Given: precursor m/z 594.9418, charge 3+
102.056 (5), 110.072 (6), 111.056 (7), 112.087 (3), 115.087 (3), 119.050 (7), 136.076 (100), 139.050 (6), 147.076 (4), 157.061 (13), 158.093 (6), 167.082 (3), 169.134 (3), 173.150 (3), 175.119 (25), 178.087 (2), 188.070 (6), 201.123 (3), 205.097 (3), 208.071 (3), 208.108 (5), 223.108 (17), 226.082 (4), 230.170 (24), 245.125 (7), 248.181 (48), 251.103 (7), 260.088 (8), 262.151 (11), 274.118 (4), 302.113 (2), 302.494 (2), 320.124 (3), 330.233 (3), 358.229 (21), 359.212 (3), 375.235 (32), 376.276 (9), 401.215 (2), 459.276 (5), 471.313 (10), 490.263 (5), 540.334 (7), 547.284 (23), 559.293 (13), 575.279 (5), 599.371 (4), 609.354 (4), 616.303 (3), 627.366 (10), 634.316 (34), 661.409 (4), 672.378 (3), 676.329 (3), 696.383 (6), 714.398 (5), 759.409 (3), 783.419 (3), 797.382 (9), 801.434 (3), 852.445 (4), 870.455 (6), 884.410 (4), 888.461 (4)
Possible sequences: {"[+229.1629]-QLS[+79.9663]SSSSYSGDISR": "leaning, 65%", "[+229.1629]-QLSS[+79.9663]SSSYSGDISR": "doubtful, 20%", "[+229.1629]-QLSSS[+79.9663]SSYSGDISR": "doubtful, 10%", "[+229.1629]-QLSSSS[+79.9663]SYSGDISR": "doubtful, 5%"}
Protein match: Multidrug resistance-associated protein 1 (ABCC1, P33527) | Protein's organism: Homo sapiens | Measured neutral mass: 1781.804 Da
Matched peaks (first sequence):
102.056 5 unknown
110.072 6 unknown
111.056 7 unknown
112.087 3 imm(R-NH3)
115.087 3 unknown
119.050 7 unknown
136.076 100 imm(Y)
139.050 6 unknown
147.076 4 unknown
157.061 13 unknown
158.093 6 y1-NH3
167.082 3 unknown
169.134 3 unknown
173.150 3 unknown
175.119 25 y1
178.087 2 unknown
188.070 6 unknown
201.123 3 int IS
205.097 3 unknown
208.071 3 unknown
208.108 5 unknown
223.108 17 int SY-CO
226.082 4 unknown
230.170 24 intact tag
245.125 7 y2-NH3
248.181 48 unknown
251.103 7 int SY
260.088 8 int SGD
262.151 11 y2
274.118 4 unknown
302.113 2 unknown
302.494 2 unknown
320.124 3 unknown
330.233 3 a1
358.229 21 b1
359.212 3 unknown
375.235 32 y3
376.276 9 unknown
401.215 2 unknown
459.276 5 unknown
471.313 10 b2
490.263 5 y4
540.334 7 b3-H3PO4
547.284 23 y5
559.293 13 unknown
575.279 5 unknown
599.371 4 unknown
609.354 4 unknown
616.303 3 y6-H2O
627.366 10 b4-H3PO4
634.316 34 y6
661.409 4 unknown
672.378 3 unknown
676.329 3 unknown
696.383 6 unknown
714.398 5 b5-H3PO4
759.409 3 unknown
783.419 3 unknown
797.382 9 y7
801.434 3 b6-H3PO4
852.445 4 unknown
870.455 6 unknown
884.410 4 y8
888.461 4 b7-H3PO4

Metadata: The sample was obtained from Homo sapiens. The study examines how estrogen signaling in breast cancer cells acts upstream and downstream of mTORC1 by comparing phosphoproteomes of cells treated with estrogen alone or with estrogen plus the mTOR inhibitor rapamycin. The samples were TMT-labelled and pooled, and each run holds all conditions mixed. Sample conditions: strain: MCF-7; material: cells; mixed conditions: estrogen; estrogen plus rapamycin. Measured on Q Exactive.